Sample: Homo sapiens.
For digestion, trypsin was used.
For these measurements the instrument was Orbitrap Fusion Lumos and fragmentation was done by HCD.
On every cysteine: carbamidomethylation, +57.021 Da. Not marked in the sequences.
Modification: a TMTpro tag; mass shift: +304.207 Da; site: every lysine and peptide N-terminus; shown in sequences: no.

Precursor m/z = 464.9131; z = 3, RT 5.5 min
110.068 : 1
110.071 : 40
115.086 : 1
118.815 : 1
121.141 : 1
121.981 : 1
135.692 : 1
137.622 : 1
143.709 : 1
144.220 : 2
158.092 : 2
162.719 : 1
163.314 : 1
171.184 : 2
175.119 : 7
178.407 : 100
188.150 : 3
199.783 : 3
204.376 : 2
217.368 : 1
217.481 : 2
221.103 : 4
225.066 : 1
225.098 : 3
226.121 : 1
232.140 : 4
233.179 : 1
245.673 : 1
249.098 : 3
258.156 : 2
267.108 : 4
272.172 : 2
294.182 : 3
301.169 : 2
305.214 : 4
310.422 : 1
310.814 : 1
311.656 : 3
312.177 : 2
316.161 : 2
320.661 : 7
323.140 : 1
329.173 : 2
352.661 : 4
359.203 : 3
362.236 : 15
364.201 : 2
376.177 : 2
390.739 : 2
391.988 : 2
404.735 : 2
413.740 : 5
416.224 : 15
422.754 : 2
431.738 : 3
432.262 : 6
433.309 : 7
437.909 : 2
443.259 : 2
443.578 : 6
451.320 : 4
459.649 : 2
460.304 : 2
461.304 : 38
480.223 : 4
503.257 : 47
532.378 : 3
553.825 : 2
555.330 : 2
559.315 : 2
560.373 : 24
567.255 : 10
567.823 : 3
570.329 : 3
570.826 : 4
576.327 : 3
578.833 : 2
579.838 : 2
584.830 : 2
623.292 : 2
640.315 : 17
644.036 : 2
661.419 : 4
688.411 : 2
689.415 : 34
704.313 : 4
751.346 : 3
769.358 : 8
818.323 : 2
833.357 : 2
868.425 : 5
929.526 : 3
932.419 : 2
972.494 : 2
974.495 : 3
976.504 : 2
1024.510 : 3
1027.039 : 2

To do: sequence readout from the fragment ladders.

Precursor m/z = 464.9131, charge = 3+, neutral mass = 1391.717 Da.

Take water plus a proton (19.018) as the start and read the y series from the C-terminus:
y1 175.119: +156.101 = R
y? 480.223: +305.104 = residues not identified by this step
y? 567.255: +87.032 = S
y? 704.313: +137.058 = H
y? 833.357: +129.044 = E
y? 932.419: +99.062 = V
What is left from the last y ion to MH+: 460.31 = tentatively R, or G + V, after taking off the terminal +304.21, order unknown

For the b series, read from the N-terminus and start from a proton (1.007):
b1 362.236: +361.229 = G with the terminal +304.21
b2 461.304: +99.068 = V
b3 560.373: +99.069 = V
b4 689.415: +129.042 = E

Combined: GVVEHS(305.104 Da)R. These steps give only the mass of each gap.

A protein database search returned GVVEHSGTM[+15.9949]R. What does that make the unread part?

305.104: GTM[+15.9949], 305.105 by calculation
Calculated mass 1391.715 Da; observed 1391.717 Da.

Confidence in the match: firm, 99%
Assigned peaks: immonium H at 110.07, y1-NH3 at 158.09, y1 at 175.12, y2-CH4SO at 258.16, whole tag at 305.21, y6-CH4SO^2+ at 320.66, y6^2+ at 352.66, y3-CH4SO at 359.20, b1 at 362.24, b5-H2O^2+ at 404.74, b5^2+ at 413.74, y4-CH4SO at 416.22, a2 at 433.31, precursor-CH4SO^3+ at 443.58, b2 at 461.30, y4 at 480.22, y5-CH4SO at 503.26, a3 at 532.38, b3 at 560.37, y5 at 567.26, y6-CH4SO at 640.32, a4 at 661.42, b4 at 689.42, y6 at 704.31, y7-CH4SO at 769.36, y7 at 833.36, y8-CH4SO at 868.43, y8 at 932.42